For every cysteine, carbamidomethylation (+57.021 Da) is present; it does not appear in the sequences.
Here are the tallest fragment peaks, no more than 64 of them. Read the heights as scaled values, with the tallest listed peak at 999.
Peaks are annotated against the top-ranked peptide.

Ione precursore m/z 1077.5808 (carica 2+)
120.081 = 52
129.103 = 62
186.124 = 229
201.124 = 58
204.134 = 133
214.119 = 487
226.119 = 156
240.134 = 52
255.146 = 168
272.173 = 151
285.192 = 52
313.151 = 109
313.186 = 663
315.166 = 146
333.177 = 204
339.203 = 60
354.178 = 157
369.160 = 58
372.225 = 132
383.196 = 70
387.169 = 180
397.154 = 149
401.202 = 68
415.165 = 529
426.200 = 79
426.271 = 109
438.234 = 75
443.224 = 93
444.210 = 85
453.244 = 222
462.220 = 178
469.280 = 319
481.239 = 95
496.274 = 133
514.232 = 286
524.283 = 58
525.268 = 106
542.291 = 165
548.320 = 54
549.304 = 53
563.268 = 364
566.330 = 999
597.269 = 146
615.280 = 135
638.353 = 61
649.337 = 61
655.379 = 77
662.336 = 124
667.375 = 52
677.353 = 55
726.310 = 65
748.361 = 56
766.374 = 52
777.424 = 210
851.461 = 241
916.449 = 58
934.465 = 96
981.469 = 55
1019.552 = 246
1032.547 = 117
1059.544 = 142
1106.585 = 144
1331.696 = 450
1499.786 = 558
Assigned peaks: y3 (372.225); y4 (469.280); y5 (566.330); y6 (667.375); y8 (851.461); y10 (1019.552); y11 (1106.585); y13 (1331.696); y15 (1499.786); b2 (214.119); b3 (313.186); b4 (426.271); b7 (655.379); y1-H2O (129.103); y5-NH3 (549.304); b5-NH3 (496.274); b7-NH3 (638.353); a2 (186.124); a3 (285.192); int IS (201.124); int PQ (226.119); int AAP (240.134); int PQS (313.151); int PSTP (383.196); int PAPQS (481.239)
Suggested sequence: NVVISAAPAPQSPAPSTPPPQK 99%
Modifications: none
Bond coverage: 12 of 21
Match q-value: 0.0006
Measured neutral mass: 2153.147 Da
Stretches of unproven order: N1-V2, S5-A7, P8-A9, P10-Q11, P13-A14, P15-S16, P20-K22

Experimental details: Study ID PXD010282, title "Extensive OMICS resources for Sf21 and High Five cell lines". The study covers Spodoptera frugiperda and Trichoplusia ni. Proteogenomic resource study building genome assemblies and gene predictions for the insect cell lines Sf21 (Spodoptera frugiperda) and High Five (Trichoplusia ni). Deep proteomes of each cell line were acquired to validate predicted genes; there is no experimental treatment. Sample details: strain: Sf21; material: cells; extract: tryptic peptides, high pH reversed-phase prefractionated; method: MaxQuant Andromeda peak list, HCD FTMS. Digestion of the proteins employed trypsin. Processing: isotope clusters collapsed and converted to charge 1; other peaks left as measured.